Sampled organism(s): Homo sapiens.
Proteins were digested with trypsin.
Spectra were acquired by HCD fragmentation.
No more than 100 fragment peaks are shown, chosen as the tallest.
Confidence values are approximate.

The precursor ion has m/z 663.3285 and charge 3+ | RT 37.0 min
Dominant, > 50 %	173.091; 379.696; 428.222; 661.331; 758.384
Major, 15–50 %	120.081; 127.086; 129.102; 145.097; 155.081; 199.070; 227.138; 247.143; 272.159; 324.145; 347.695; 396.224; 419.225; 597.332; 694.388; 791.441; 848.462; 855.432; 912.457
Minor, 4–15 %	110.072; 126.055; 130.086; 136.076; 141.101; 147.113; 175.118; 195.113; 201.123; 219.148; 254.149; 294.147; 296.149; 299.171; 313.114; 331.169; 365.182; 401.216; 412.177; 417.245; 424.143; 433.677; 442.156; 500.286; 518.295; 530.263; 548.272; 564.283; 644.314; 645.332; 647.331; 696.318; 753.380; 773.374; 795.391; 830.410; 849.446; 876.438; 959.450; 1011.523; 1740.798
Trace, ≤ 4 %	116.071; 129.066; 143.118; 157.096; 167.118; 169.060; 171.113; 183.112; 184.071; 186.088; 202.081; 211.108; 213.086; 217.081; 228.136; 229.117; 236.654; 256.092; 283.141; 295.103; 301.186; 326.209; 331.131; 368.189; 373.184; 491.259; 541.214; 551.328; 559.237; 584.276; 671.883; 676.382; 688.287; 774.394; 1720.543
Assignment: TAVFVEGGSEVGPPPAQAM(ox)K
Assignment confidence: almost certain
Matched intensity: 79%; Backbone bonds with an ion: 14 of 19; Protein: BBSome complex member BBS1 (BBS1, Q8NFJ9); Species: Homo sapiens; Observed mass: 1986.964 Da; Residues whose order the peaks leave open: T1-A2, G7-E10, A16-Q17
Annotated peaks:
immonium F	120.08
y1-H2O	129.10
y1-NH3	130.09
internal-AV-CO	143.12
a2	145.10
y1	147.11
b2-H2O	155.08
internal-VG	157.10
internal-PP-CO	167.12
internal-AV	171.11
b2	173.09
internal-GGS-H2O	184.07
internal-PP	195.11
internal-SE-H2O	199.07
internal-VE-CO	201.12
internal-GGS	202.08
internal-VE-H2O	211.11
internal-SE	217.08
internal-VF-CO	219.15
internal-VE	229.12
internal-VF	247.14
b3-H2O	254.15
b3	272.16
y2	294.15
y6-CH4SO^2	299.17
y3-CH4SO	301.19
y6^2	331.17
y7-CH4SO^2	347.70
y3	365.18
internal-PAQA	368.19
y7^2	379.70
y8-CH4SO^2	396.22
b4-H2O	401.22
internal-AVFV	417.25
b4	419.23
y8^2	428.22
internal-PPPAQ	491.26
b5-H2O	500.29
b5	518.30
y5	564.28
y6-CH4SO	597.33
b6	647.33
y6	661.33
y7-CH4SO	694.39
y7	758.38
y8-CH4SO	791.44
y9-CH4SO	848.46
y8	855.43
y9	912.46
b10-H2O	959.45
y10	1011.52